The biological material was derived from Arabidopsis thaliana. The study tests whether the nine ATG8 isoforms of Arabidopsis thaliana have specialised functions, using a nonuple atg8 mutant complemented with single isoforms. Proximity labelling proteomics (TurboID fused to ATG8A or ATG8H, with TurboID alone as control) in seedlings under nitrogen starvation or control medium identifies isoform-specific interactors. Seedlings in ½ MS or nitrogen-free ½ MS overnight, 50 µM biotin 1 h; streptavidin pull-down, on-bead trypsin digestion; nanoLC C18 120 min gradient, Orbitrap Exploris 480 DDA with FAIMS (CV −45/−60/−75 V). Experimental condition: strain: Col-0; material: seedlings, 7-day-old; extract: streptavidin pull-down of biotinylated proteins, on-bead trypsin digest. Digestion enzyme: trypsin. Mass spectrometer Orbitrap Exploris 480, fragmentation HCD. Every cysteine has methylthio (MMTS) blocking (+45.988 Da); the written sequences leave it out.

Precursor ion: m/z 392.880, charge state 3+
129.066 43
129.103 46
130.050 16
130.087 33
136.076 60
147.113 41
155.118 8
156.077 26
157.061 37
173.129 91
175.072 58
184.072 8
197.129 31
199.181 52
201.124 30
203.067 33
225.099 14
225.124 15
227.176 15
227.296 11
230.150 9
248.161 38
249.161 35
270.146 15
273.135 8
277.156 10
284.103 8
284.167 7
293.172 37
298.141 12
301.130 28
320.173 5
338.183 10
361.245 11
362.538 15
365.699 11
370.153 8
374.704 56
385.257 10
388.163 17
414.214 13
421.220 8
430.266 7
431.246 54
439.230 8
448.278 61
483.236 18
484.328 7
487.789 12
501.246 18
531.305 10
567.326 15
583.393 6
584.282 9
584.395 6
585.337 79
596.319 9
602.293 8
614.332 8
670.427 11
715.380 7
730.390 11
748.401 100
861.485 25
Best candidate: N(+0.98)SLIYHSITK
Est. probability: 99%
Mods: deamidation on N1; Elemental formula: C53H85N13O17; Calculated mass: 1175.6186 Da; Matched intensity: 78%; Neutral mass: 1175.618 Da
Fragment ions: 147.113 y1 +K, 248.161 y2 +T, 361.245 y3 +I, 448.278 y4 +S, 585.337 y5 +H, 293.172 y5++, 748.401 y6 +Y, 374.704 y6++, 861.485 y7 +I, 431.246 y7++, 487.789 y8++ +L, 531.305 y9++ +S, 203.067 b2 +N(+0.98)S, 129.103 y1-H2O, 130.087 y1-NH3, 230.150 y2-H2O, 430.266 y4-H2O, 567.326 y5-H2O, 284.167 y5-H2O++, 730.390 y6-H2O, 365.699 y6-H2O++, 298.141 b3-H2O, 175.072 a2, 173.129 internal-SL-CO, 199.181 internal-LI-CO, 201.124 internal-SL, 225.099 internal-HS, 227.176 internal-LI, 249.161 internal-IY-CO, 273.135 internal-YH-CO, 277.156 internal-IY, 301.130 internal-YH, 320.173 internal-HSI-H2O, 338.183 internal-HSI, 370.153 internal-YHS-H2O, 388.163 internal-YHS, 414.214 internal-IYH, 439.230 internal-HSIT, 501.246 internal-IYHS, 136.076 Imm-Y